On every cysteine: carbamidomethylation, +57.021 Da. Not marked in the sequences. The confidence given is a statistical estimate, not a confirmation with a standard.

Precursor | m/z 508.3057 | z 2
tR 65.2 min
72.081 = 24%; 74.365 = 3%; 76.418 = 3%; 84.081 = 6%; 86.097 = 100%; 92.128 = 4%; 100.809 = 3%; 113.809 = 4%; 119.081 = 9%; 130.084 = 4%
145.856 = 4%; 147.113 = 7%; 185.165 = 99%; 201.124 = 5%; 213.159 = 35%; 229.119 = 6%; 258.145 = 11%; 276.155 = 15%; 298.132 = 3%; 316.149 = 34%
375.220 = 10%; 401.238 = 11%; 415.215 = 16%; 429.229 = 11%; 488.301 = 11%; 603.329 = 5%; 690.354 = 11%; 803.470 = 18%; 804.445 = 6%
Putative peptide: LVISDLVEK 99%
PTMs: none
Matched intensity: 83%
Bond coverage: 7 of 8
Protein: Glycine--tRNA ligase beta subunit (glyS, Q04JM8)
Protein positions: 336-344
Neutral mass: 1014.597 Da
Residues whose order the peaks leave open: L1-V2
Peaks accounted for:
72.081	imm V
84.081	imm K-NH3
86.097	imm L/I
130.084	y1-NH3
147.113	y1
185.165	a2
213.159	b2
258.145	y2-H2O
276.155	y2
316.149	int. ISD
375.220	y3
415.215	int. VISD
429.229	int. ISDL
488.301	y4
603.329	y5
690.354	y6

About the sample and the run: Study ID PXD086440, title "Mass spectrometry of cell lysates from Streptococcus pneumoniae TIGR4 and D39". The study's record names Streptococcus pneumoniae TIGR4 and Streptococcus pneumoniae D39. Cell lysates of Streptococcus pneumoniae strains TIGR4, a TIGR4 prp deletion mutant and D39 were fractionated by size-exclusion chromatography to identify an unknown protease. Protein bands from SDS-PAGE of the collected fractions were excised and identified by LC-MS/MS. Proteins were cut into peptides with trypsin. Run on Q Exactive HF.